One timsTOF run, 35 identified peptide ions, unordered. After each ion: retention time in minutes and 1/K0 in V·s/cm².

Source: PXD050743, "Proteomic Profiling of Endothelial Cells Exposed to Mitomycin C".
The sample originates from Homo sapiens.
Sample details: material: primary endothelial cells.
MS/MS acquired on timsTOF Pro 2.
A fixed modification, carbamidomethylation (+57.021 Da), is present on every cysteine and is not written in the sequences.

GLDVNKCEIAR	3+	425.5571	14.4	0.750
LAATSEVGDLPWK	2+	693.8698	38.9	0.974
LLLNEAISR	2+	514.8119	30.4	0.846
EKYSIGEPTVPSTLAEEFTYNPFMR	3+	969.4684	59.3	1.061
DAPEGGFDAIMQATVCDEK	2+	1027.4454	48.6	1.162
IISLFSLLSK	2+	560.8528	61.6	0.876
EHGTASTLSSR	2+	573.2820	6.2	0.865
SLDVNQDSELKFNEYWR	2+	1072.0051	41.4	1.145
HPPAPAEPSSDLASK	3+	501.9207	11.8	0.718
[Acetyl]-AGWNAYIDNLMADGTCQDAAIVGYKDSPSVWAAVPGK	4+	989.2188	61.6	1.157
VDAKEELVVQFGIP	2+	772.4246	54.3	1.012
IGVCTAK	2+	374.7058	8.8	0.724
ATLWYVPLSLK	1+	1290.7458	57.0	1.542
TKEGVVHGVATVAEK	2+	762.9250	11.1	1.022
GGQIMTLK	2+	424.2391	17.9	0.775
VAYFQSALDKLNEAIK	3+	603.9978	51.9	0.856
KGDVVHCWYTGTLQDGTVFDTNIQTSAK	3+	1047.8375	43.7	1.053
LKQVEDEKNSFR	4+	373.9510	9.1	0.718
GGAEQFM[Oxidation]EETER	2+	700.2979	11.9	0.950
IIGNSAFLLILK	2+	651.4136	59.6	0.946
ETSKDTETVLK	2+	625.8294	9.2	0.929
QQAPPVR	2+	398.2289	7.1	0.806
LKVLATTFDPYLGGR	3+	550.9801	44.2	0.827
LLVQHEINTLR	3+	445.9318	24.0	0.772
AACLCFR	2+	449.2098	18.8	0.794
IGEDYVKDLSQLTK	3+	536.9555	41.2	0.820
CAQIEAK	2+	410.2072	6.6	0.775
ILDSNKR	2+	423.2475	6.0	0.798
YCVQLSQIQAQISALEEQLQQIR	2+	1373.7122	62.8	1.351
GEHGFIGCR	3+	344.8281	10.5	0.664
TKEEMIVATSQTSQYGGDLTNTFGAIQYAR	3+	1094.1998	47.6	1.073
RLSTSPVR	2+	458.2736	7.7	0.805
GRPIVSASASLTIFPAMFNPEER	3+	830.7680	57.6	0.931
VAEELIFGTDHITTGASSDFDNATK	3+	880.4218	43.4	1.098
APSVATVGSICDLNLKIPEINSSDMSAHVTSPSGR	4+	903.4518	52.1	1.101